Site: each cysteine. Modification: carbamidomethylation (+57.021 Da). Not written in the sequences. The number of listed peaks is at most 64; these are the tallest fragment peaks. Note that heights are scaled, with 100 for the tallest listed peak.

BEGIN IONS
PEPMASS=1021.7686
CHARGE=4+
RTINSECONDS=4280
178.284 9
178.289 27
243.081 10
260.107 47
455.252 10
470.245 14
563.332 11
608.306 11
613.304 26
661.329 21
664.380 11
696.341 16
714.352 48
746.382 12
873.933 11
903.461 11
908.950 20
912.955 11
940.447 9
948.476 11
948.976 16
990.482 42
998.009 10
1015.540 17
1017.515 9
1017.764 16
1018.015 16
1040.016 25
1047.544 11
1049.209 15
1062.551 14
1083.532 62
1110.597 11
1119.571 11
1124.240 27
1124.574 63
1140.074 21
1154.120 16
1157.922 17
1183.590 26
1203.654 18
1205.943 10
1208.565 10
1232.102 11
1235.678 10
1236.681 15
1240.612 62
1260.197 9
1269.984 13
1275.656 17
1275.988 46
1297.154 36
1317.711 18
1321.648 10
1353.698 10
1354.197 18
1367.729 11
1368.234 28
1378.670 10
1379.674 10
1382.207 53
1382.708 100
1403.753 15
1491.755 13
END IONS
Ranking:
1. VCPIE(me)TPEGPNIGLINSLSVYAQTNEYGFLETPYRK - fairly confident, 90%
Mods: methylation on E5; Formula: C184H283N45O58S; Precursor mass error: +3.8 ppm; Protein: DNA-directed RNA polymerase subunit beta (rpoB, P0A8V4); Protein positions: 558-593; Species: Escherichia coli; Measured neutral mass: 4083.045 Da; Order not fixed by the main ion series: V1-C2, P3-I4, P7-E8, G9-N11, A22-Y27, G28-E31, P33-K36
Explained peaks: 1382.708 is y24++ iso1; 1124.574 is y30+++ iso1; 1240.612 is y21++; 1083.532 is y18++; 1382.207 is y24++; 714.352 is b6+; 260.107 is b2+; 1275.988 is y34+++ iso1; 990.482 is y16++; 1297.154 is y22++; 1124.240 is y30+++; 1183.590 is y20++; 613.304 is b5+; 1040.016 is y17++; 1140.074 is y19++; 908.950 is y15++; 1354.197 is y23++ iso1; 1157.922 is y31+++; 1275.656 is y34+++; 696.341 is b6-H2O+; 1017.764 is precursor-NH3++++ iso1; 1018.015 is precursor-NH3++++ iso2; 470.245 is b4+; 1491.755 is b14+; 608.306 is int. PEGPNI; 1110.597 is y9+; 563.332 is y4+; 1232.102 is y21-NH3++; 664.380 is y5+; 1321.648 is b12+; 1208.565 is b11+; 1379.674 is b13+ iso1; 1353.698 is y23++; 455.252 is int. PIE(me)T; 1378.670 is b13+; 940.447 is b8+; 1017.515 is precursor-NH3++++

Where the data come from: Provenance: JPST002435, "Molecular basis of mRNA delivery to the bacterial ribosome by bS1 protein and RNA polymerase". The sample material stems from Escherichia coli. Sample conditions: fraction: peptide SEC fraction 5. Digest: trypsin. Fragmentation: HCD; instrument: Orbitrap Fusion Lumos.